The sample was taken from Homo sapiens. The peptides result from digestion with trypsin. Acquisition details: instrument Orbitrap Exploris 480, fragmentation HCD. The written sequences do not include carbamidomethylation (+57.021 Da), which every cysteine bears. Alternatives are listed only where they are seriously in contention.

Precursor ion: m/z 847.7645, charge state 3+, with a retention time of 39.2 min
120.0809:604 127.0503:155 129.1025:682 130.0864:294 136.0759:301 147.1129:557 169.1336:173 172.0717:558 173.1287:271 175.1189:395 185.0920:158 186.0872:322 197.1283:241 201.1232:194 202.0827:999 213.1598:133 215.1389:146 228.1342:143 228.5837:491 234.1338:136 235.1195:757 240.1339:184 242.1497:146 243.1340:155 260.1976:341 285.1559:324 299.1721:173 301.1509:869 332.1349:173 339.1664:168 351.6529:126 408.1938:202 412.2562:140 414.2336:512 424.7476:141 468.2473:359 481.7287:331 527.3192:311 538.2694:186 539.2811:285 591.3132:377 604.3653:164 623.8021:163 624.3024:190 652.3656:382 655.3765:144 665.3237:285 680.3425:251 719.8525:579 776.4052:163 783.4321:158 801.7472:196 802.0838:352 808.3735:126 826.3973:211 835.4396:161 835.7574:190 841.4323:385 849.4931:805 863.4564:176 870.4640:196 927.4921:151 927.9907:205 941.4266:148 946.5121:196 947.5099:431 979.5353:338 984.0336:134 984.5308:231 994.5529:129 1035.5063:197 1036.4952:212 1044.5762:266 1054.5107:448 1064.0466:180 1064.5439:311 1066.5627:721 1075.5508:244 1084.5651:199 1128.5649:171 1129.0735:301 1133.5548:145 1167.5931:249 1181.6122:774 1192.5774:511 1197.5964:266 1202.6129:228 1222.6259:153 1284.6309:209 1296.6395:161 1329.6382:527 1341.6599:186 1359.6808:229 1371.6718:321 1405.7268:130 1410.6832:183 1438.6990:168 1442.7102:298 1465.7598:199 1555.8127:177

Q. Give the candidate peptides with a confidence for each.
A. SNVLLQGASTQASSMSMPVLASFSK (prob. 0.99)

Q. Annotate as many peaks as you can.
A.
b2+: 202.08
b3+: 301.15
y10+: 1066.56
y1-H2O+: 129.10
Imm-F: 120.08
y1+: 147.11
b4+: 414.23
y6+: 652.37
y4+: 468.25
y9+: 979.54
y13+: 1371.67
b5+: 527.32
y21++: 1064.54
y14+: 1442.71
y1-NH3+: 130.09
y5+: 539.28
y11+: 1197.60
y12+: 1284.63
b9+: 870.46
internal LQG: 299.17
b8+: 783.43
b6+: 655.38
y8++: 424.75
internal LLQG: 412.26

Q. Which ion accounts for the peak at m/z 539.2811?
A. The ion observed at m/z 539.2811 is y5+. It represents the last 5 residues (ASFSK), charge 1+.